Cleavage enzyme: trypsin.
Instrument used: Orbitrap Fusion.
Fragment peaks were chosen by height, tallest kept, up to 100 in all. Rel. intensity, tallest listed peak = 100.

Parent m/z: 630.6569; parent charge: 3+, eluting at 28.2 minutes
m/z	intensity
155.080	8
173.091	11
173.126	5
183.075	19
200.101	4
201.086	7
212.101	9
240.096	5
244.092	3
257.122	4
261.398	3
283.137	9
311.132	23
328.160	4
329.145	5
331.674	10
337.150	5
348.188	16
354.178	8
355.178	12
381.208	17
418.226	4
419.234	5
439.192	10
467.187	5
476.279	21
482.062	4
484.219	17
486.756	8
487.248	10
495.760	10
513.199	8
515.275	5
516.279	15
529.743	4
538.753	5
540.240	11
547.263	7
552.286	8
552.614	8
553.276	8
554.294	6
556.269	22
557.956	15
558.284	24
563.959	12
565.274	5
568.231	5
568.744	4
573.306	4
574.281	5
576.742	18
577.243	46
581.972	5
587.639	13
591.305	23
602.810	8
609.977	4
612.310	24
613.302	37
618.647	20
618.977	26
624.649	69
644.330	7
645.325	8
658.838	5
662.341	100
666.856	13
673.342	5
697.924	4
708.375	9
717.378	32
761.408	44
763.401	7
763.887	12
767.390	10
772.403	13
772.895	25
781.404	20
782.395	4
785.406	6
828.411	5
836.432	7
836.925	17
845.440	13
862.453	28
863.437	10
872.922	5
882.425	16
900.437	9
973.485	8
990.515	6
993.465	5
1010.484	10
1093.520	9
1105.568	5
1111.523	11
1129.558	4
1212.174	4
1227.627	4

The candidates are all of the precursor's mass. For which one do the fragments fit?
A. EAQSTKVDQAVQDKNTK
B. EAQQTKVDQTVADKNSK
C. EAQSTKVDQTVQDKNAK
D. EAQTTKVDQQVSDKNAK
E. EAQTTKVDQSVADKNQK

(B)

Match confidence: 99%
Interpreted peaks:
mz,ion
173.091,a2
183.075,b2-H2O
200.101,internal AQ
201.086,b2
244.092,internal DQ
257.122,internal QQ
311.132,b3-H2O
328.160,internal AQQ
329.145,b3
331.674,y6^2
348.188,y3
381.208,y7^2
439.192,b4-H2O
476.279,y4
486.756,y9-H2O^2
487.248,y9-NH3^2
495.760,y9^2
540.240,b5-H2O
553.276,y10^2
556.269,b10-H2O^2
563.959,y15^3
565.274,b10^2
574.281,y5-NH3
587.639,y16^3
591.305,y5
602.810,y11^2
624.649,precursor-H2O^3
644.330,y6-H2O
645.325,y6-NH3
662.341,y6
666.856,y12^2
708.375,y13-H2O^2
717.378,y13^2
761.408,y7
767.390,b7-H2O
772.403,y14-H2O^2
772.895,y14-NH3^2
781.404,y14^2
785.406,b7
836.432,y15-H2O^2
836.925,y15-NH3^2
845.440,y15^2
862.453,y8
882.425,b8-H2O
900.437,b8
973.485,y9-NH3
990.515,y9
1010.484,b9-H2O
1111.523,b10-H2O